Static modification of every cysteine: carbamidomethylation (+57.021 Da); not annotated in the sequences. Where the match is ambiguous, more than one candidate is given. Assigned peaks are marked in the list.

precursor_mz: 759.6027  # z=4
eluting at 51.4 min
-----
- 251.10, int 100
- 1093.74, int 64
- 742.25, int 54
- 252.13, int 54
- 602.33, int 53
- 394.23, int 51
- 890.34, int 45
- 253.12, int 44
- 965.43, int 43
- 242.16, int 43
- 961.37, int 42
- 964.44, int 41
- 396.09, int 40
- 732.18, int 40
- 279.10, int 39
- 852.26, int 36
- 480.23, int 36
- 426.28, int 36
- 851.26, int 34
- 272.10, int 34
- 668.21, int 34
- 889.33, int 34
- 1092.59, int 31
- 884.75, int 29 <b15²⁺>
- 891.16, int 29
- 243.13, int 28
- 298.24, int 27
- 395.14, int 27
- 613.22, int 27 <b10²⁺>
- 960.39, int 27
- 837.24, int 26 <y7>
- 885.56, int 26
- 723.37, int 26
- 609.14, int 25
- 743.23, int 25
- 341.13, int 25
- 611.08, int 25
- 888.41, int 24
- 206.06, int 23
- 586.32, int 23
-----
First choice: RFSYIEETAKEEGVELADMSLEDMDK (0.60)

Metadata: The analysed material came from Bacillus subtilis subsp. subtilis NCIB 3610 = ATCC 6051 = DSM 10. The peptides come from proteins digested with trypsin. These are HCD spectra. The fragment scans are low resolution (about ±0.5 m/z).